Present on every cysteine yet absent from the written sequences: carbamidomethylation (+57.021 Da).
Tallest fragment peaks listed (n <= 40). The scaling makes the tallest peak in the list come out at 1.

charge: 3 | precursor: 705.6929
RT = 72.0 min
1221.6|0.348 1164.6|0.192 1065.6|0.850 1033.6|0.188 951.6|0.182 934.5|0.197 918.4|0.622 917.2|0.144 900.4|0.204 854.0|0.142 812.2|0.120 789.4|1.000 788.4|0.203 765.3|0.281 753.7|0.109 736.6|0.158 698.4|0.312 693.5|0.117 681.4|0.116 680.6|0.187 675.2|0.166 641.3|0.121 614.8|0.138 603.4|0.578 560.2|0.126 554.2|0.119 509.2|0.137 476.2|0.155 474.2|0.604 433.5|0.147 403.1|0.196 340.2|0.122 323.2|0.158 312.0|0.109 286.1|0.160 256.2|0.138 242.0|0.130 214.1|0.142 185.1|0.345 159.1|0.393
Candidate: QIVWNGPVGVFEWEAFAR(+10.01) (99%)
Modifications: a heavy SILAC label on R18
Calculated mass: 2114.0613 Da
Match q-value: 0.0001
Protein's organism: Homo sapiens
Neutral mass: 2114.057 Da
Matched peaks: 185.1: y1; 256.2: y2; 403.1: y3; 474.2: y4; 603.4: y5; 789.4: y6; 918.4: y7; 1065.6: y8; 1164.6: y9; 1221.6: y10; 641.3: b5; 698.4: b6; 951.6: b9; 476.2: b9++; 900.4: y7-H2O; 323.2: b3-H2O; 509.2: b4-H2O; 934.5: b9-NH3; 1033.6: b10-NH3; 214.1: a2; 159.1: Imm-W

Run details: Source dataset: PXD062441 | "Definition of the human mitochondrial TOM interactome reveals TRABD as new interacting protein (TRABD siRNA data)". This one is from Homo sapiens. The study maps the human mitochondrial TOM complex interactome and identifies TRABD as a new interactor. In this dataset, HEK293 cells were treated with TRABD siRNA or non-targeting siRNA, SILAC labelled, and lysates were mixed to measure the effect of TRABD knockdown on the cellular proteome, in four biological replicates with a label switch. Sample conditions: strain: HEK293 Flp-In T-REx; material: whole cell lysate; medium: SILAC DMEM high glucose with 10% dialyzed FBS; time: 72 h after siRNA transfection; silac mix: TRABD siRNA versus non-targeting siRNA. Digestion enzyme: trypsin. Which instrument and fragmentation? Orbitrap Ascend and HCD. Fragment tolerance: 0.5 m/z.